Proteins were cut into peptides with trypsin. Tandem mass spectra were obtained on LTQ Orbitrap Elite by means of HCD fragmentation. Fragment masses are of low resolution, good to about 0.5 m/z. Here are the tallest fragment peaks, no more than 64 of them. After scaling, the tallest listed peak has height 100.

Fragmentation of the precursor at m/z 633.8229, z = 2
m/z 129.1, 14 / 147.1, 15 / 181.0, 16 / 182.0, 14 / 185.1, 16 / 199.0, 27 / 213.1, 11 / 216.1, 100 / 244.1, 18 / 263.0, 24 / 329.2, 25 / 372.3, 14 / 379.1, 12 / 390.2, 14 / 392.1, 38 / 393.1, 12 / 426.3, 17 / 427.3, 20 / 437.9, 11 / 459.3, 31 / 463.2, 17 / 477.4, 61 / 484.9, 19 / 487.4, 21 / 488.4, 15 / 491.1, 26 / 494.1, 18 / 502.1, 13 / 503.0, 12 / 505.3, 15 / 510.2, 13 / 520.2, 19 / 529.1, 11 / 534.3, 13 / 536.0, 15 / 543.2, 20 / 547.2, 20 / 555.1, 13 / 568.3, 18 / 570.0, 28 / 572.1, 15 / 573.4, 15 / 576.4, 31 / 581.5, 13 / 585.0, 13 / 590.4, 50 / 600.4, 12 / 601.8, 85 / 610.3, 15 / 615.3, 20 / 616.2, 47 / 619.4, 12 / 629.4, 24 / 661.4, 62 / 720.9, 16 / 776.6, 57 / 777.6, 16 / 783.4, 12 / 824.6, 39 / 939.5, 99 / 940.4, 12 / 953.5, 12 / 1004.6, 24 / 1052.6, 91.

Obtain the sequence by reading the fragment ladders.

Precursor m/z = 633.8229, charge = 2+, neutral mass = 1265.631 Da.

y ladder from the C-terminus, baseline water + proton = 19.018:
y1 147.1: +128.1 = K/Q
y2 244.1: +97.0 = P
y3 372.3: +128.2 = K/Q
y4 459.3: +87.0 = S
y6 629.4: +170.1 = a gap, perhaps A + V, or G + L/I
y7 776.6: +147.2 = F
y9 1004.6: +228.0 = a gap, perhaps D + L/I, or E + V, or M + P, or N + N
MH+ minus the last y ion: 262.0 = a gap, perhaps D + F, or D + M(+15.99), or M + M, or V + Y

For the b series, read from the N-terminus and start from a proton (1.007):
b2 263.0: +262.0 = a gap, perhaps D + F, or D + M(+15.99), or M + M, or V + Y
b3 392.1: +129.1 = E
b4 491.1: +99.0 = V

The steps fix <gap 262.0>EVF<gap 170.1>S(K/Q)P(K/Q), where a mass stands for residues that they leave open.

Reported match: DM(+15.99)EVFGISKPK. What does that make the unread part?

Gap 262.0 -> DM(+15.99) (262.062)
Gap 170.1 -> GI (170.106)
The peptide's calculated mass is 1265.633 Da.

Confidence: very high, 99%
Ion assignments: {"129.1": "y1-H2O", "147.1": "y1", "244.1": "y2", "263.0": "b2", "372.3": "y3", "392.1": "b3", "393.1": "b3 isotope", "459.3": "y4", "463.2": "a4", "491.1": "b4", "576.4": "y10 2+", "629.4": "y6", "776.6": "y7", "777.6": "y7 isotope", "1004.6": "y9"}